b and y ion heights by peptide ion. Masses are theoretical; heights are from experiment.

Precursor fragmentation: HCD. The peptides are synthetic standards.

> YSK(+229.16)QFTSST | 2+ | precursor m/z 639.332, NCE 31
120.066 17 y1+
207.098 38 y2+
251.103 14 b2+
294.130 10 y3+
368.713 15 b4++
395.177 12 y4+
442.247 14 b5++
492.771 12 b6++
536.287 16 b7++
579.803 15 b8++
608.361 81 b3+
736.419 94 b4+
883.488 100 b5+
984.535 63 b6+
1027.562 19 y7+
1071.567 27 b7+
1114.594 15 y8+

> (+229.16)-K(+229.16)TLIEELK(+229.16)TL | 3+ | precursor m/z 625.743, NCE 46
132.102 4 y1+
233.150 5 y2+
294.218 39 b1++
344.742 93 b2++
401.284 100 b3++
457.826 38 b4++
522.347 63 b5++
586.868 42 b6++
587.428 18 b1+
590.407 35 y3+
688.476 18 b2+
703.492 16 y4+
801.560 25 b3+
832.534 11 y5+
914.644 14 b4+
961.577 10 y6+
1043.687 16 b5+
1074.661 5 y7+
1172.729 12 b6+
1285.813 4 b7+
1288.792 2 y9+

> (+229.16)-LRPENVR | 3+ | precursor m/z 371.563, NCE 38
175.119 100 y1+
250.181 18 b2++
274.187 20 y2+
307.666 19 y5++
343.254 34 b1+
363.229 27 b4++
385.717 9 y6++
388.230 39 y3+
420.250 53 b5++
517.273 23 y4+
614.326 64 y5+

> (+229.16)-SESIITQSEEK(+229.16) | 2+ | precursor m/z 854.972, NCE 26
317.202 24 b1+
376.276 72 y1+
446.245 59 b2+
505.318 47 y2+
533.277 36 b3+
634.361 19 y3+
646.361 86 b4+
721.393 54 y4+
759.445 100 b5+
849.452 33 y5+
860.493 30 b6+
950.499 89 y6+
988.551 24 b7+
1063.583 55 y7+
1075.583 10 b8+
1176.667 14 y8+
1204.626 21 b9+
1263.699 28 y9+
1333.668 24 b10+
1392.742 10 y10+

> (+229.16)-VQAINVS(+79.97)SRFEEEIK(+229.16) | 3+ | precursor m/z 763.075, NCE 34
329.239 74 b1+
376.276 100 y1+
457.297 34 b2+
489.360 43 y2+
528.334 35 b3+
590.332 9 y7++
618.402 28 y3+
633.848 52 y8++
641.418 30 b4+
747.445 28 y4+
755.461 22 b5+
854.530 6 b6+
876.488 13 y5+
1023.556 16 y6+

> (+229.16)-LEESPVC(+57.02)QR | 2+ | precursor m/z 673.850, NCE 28
175.119 80 y1+
303.178 19 y2+
343.254 100 b1+
463.208 13 y3+
472.297 82 b2+
601.339 91 b3+
659.329 55 y5+
688.371 65 b4+
746.361 91 y6+
875.404 41 y7+
884.493 72 b6+
1004.447 45 y8+
1044.523 15 b7+
1172.582 21 b8+

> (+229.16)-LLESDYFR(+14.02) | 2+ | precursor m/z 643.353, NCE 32
189.135 38 y1+
336.203 3 y2+
343.254 31 b1+
456.338 14 b2+
499.266 92 y3+
585.381 19 b3+
614.293 2 y4+
672.413 4 b4+
701.325 16 y5+
787.440 100 b5+
830.368 13 y6+
943.452 37 y7+
950.503 39 b6+
1097.572 24 b7+

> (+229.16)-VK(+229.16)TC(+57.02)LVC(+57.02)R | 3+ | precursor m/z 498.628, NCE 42
175.119 94 y1+
329.239 18 b1+
335.150 12 y2+
343.752 15 b2++
394.276 24 b3++
434.218 10 y3+
474.291 100 b4++
530.833 49 b5++
547.302 10 y4+
580.367 15 b6++
583.323 20 y7++
660.383 10 b7++
707.333 10 y5+
808.380 14 y6+